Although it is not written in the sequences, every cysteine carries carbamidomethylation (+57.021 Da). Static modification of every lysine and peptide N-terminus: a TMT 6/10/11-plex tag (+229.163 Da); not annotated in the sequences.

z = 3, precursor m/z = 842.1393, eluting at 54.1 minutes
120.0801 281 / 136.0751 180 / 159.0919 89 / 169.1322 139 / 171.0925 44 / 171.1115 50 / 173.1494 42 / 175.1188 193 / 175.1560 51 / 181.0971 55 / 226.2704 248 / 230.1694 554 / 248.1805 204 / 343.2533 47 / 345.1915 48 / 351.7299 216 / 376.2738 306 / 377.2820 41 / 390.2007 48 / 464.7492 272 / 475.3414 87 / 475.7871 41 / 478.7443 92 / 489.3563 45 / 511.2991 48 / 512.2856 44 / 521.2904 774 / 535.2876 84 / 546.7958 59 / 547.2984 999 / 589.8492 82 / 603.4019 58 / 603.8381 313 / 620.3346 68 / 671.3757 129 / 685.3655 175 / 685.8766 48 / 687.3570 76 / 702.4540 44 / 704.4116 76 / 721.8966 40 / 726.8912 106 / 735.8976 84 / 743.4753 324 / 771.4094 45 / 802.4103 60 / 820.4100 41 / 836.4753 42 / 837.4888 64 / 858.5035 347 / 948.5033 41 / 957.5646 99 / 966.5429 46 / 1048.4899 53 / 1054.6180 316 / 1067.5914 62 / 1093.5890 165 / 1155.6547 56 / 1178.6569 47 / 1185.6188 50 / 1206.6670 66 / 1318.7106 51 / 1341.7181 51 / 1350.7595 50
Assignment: KDFEDLYTPVN[Deamidated]GSIVIVR
Posterior probability: 0.99
Modifications: deamidation on N11
Formula: C110[13C]8H188N24[15N]2O34
Calculated monoisotopic mass: 2523.3990 Da
Mass error: -1.2 ppm
Backbone bonds with an ion: 9 of 17
Source protein: Transferrin receptor protein 1 (TFRC, P02786)
Position in protein: 241-258
Measured neutral mass: 2523.396 Da
Order taken from the database: K1-D2, F3-D5, G12-V17
Peak annotations:
120.0801 281 [imm. F] / 136.0751 180 [imm. Y] / 159.0919 89 [n/a] / 169.1322 139 [n/a] / 171.0925 44 [n/a] / 171.1115 50 [n/a] / 173.1494 42 [n/a] / 175.1188 193 [y1] / 175.1560 51 [n/a] / 181.0971 55 [n/a] / 226.2704 248 [n/a] / 230.1694 554 [whole tag] / 248.1805 204 [n/a] / 343.2533 47 [n/a] / 345.1915 48 [n/a] / 351.7299 216 [b2++] / 376.2738 306 [n/a] / 377.2820 41 [n/a] / 390.2007 48 [n/a] / 464.7492 272 [n/a] / 475.3414 87 [n/a] / 475.7871 41 [n/a] / 478.7443 92 [n/a] / 489.3563 45 [n/a] / 511.2991 48 [n/a] / 512.2856 44 [n/a] / 521.2904 774 [n/a] / 535.2876 84 [n/a] / 546.7958 59 [n/a] / 547.2984 999 [b5++] / 589.8492 82 [n/a] / 603.4019 58 [n/a] / 603.8381 313 [b6++] / 620.3346 68 [n/a] / 671.3757 129 [n/a] / 685.3655 175 [b7++] / 685.8766 48 [n/a] / 687.3570 76 [n/a] / 702.4540 44 [b2] / 704.4116 76 [n/a] / 721.8966 40 [n/a] / 726.8912 106 [b8-H2O++] / 735.8976 84 [b8++] / 743.4753 324 [y7] / 771.4094 45 [n/a] / 802.4103 60 [n/a] / 820.4100 41 [n/a] / 836.4753 42 [parent-NH3+++] / 837.4888 64 [n/a] / 858.5035 347 [y8] / 948.5033 41 [n/a] / 957.5646 99 [y9] / 966.5429 46 [n/a] / 1048.4899 53 [n/a] / 1054.6180 316 [y10] / 1067.5914 62 [n/a] / 1093.5890 165 [b5] / 1155.6547 56 [y11] / 1178.6569 47 [n/a] / 1185.6188 50 [n/a] / 1206.6670 66 [b6] / 1318.7106 51 [y12] / 1341.7181 51 [n/a] / 1350.7595 50 [n/a]

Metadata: Species: Homo sapiens. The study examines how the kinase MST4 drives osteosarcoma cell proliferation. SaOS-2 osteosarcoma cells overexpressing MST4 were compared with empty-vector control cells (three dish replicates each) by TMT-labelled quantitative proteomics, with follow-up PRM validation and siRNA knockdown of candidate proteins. Sample details: strain: SaOS-2; material: osteosarcoma cells; tmt mix: MST4 overexpression and empty vector control, three replicates each. Cleavage enzyme: trypsin. Fragmentation: HCD; instrument: Orbitrap Fusion.